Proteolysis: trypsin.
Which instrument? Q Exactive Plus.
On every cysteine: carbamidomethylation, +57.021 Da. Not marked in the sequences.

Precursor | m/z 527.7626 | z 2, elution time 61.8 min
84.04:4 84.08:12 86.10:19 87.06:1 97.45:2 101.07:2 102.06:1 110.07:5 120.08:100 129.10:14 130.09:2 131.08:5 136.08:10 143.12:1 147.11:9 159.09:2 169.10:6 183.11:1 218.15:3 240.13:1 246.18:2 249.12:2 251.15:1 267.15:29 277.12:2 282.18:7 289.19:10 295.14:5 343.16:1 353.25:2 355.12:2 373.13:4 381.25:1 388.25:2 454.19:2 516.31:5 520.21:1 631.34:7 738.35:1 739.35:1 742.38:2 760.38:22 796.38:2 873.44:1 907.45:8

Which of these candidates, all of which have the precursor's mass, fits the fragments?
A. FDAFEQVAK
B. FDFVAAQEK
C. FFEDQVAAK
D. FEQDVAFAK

Which one? C, FFEDQVAAK. Compare the matched b and y ions: 3 for A, 2 for B, 9 for C and 5 for D.

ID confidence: 99%
Assigned peaks:
imm. E-H2O	84.04
imm. K-NH3	84.08
imm. Q	101.07
imm. E	102.06
imm. F	120.08
y1-H2O	129.10
y1-NH3	130.09
y1	147.11
y2	218.15
int FE-CO	249.12
a2	267.15
int FE	277.12
y3	289.19
b2	295.14
int DQV	343.16
int EDQ-H2O	355.12
int EDQ	373.13
y4	388.25
y5	516.31
int FEDQ	520.21
y6	631.34
y7-H2O	742.38
y7	760.38
y8	907.45